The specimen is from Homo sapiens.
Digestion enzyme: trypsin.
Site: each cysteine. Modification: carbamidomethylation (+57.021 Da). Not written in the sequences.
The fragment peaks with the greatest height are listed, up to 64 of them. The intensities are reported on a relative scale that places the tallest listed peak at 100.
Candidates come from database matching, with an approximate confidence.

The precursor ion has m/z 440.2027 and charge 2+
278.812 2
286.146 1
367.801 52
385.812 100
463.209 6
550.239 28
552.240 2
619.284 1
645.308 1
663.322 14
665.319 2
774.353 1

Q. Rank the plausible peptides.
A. DTLSCQR
Match probability: 0.99
Also possible: none

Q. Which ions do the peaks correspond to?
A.
286.146,y2-NH3
463.209,y3
550.239,y4
645.308,y5-H2O
663.322,y5

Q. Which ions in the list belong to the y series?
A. y3, y4 and y5.

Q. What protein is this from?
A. Exportin-5 (XPO5, Q9HAV4), residues 1040 to 1046.

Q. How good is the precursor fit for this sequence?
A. The theoretical m/z is 440.2031, which gives an error of -0.9 ppm.